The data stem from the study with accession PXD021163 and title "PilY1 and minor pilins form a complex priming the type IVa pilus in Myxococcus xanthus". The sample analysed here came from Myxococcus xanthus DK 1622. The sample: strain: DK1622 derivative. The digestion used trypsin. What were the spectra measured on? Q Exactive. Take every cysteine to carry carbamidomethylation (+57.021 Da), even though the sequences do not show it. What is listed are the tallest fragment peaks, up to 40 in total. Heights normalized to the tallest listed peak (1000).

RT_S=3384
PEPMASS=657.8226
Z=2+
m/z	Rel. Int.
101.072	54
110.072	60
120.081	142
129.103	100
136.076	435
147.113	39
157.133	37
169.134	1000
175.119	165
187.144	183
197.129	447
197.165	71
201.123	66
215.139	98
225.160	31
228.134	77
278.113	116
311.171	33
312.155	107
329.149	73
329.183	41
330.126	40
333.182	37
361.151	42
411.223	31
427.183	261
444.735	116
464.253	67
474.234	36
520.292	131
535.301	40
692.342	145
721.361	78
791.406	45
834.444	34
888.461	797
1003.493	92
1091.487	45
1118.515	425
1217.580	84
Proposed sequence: PVN(+0.98)DPVGDMLTR (confidence 99%)
Modified residues: deamidation on N3
Calculated monoisotopic mass: 1313.6286 Da
Precursor error: +1.6 ppm
Backbone bonds with an ion: 8 of 11
Protein: Small ribosomal subunit protein uS8 (rpsH, Q1D761)
Protein's organism: Myxococcus xanthus
Fragment matches:
y1 175.12
y4 520.29
y6 692.34
y7 791.41
y8 888.46
y8++ 444.74
y9 1003.49
y10 1118.52
y11 1217.58
b2 197.13
b3 312.16
b4 427.18
a2 169.13
int. LT-CO 187.14
int. LT 215.14